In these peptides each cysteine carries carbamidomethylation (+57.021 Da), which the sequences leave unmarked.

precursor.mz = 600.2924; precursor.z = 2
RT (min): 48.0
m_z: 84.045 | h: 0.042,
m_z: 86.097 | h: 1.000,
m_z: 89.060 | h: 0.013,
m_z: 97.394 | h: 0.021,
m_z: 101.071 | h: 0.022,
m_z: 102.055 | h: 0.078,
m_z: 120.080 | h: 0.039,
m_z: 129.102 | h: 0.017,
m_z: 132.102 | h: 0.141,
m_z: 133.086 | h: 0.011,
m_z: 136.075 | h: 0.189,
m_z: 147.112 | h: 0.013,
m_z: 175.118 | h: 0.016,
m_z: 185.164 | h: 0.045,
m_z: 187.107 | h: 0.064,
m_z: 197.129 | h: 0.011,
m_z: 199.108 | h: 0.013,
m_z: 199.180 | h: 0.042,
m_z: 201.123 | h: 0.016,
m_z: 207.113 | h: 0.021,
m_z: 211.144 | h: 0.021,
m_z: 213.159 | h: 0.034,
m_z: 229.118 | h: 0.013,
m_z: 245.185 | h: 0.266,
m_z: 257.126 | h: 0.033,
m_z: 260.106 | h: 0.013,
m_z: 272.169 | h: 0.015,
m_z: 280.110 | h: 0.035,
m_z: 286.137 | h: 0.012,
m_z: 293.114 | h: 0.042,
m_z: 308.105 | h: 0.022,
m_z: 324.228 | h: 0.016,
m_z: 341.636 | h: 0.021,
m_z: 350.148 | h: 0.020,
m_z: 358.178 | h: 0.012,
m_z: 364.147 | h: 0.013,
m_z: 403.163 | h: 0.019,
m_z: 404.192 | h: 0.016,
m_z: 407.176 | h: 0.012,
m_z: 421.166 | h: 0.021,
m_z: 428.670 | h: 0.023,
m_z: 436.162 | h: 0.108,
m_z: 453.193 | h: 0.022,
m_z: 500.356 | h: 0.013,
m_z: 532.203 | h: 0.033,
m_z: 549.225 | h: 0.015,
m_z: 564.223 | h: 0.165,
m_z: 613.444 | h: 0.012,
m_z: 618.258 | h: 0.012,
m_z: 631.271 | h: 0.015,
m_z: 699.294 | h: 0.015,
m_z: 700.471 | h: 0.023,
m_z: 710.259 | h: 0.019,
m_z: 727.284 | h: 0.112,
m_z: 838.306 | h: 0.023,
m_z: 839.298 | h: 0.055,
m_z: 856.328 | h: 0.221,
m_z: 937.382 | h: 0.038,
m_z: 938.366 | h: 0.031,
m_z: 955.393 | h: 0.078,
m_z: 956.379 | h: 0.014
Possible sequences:
1. CFQQYEVLI (99%)
Modified residues: only the fixed ones
Formula: C55H82N12O16S
Calculated mass: 1198.5692 Da
Mass error: +0.8 ppm
Protein's organism: Nezara viridula
Neutral mass: 1198.570 Da
Order not fixed by the main ion series: C1-F2
Explained peaks:
imm(E-H2O) 84.045
imm(L/I) 86.097
imm(Q) 101.071
imm(E) 102.055
imm(F) 120.080
y1 132.102
imm(Y) 136.075
internal-VL-CO 185.164
internal-EV-CO 201.123
internal-VL 213.159
internal-EV 229.118
y2 245.185
internal-QQ 257.126
a2 280.110
internal-YE 293.114
b2 308.105
internal-FQQ 404.192
b3 436.162
internal-QQYE 549.225
b4 564.223
a5 699.294
b5-NH3 710.259
b5 727.284
b6-NH3 839.298
b6 856.328
b7-H2O 937.382
b7-NH3 938.366
b7 955.393

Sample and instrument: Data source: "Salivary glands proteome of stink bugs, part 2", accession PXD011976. The sample analysed here came from Nezara viridula. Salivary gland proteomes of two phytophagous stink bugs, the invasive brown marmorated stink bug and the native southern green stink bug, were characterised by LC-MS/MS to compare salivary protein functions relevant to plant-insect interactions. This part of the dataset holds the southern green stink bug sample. Experimental condition: material: salivary glands; sex and stage: mature female; extract: soluble protein extract, trypsin digest. Cleaved with trypsin. Spectrometer: Q Exactive Plus.